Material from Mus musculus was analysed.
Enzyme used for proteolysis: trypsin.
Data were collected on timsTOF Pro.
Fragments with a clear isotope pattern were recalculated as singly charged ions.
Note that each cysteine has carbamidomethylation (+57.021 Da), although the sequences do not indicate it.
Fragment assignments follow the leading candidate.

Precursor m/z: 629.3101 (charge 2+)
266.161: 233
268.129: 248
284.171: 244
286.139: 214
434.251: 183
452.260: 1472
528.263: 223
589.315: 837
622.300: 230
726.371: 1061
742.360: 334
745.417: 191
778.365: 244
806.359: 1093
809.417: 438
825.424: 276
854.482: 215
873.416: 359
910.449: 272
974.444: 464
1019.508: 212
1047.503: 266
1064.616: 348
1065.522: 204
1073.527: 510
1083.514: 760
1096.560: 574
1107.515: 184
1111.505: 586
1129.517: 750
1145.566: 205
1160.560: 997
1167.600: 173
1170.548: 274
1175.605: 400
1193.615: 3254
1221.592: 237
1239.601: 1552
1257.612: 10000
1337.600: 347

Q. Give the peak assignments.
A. 266.161 is y2-H2O, 268.129 is b3-H2O, 284.171 is y2, 286.139 is b3, 434.251 is y4-H2O, 452.260 is y4, 528.263 is y9-H2O++, 589.315 is y5, 726.371 is y6, 742.360 is b7-CH4SO, 778.365 is a7, 806.359 is b7, 809.417 is y7-CH4SO, 873.416 is y7, 910.449 is b9-CH4SO, 974.444 is b9, 1047.503 is b10-CH4SO, 1073.527 is y9, 1083.514 is a10, 1096.560 is y10-CH4SO, 1111.505 is b10, 1160.560 is y10, 1257.612 is precursor

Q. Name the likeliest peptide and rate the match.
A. PSTVM[Oxidation]HHPAHK
P(correct): 99%
Not ruled out: -

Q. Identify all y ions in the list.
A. y2, y4, y5, y6, y7, y9 and y10.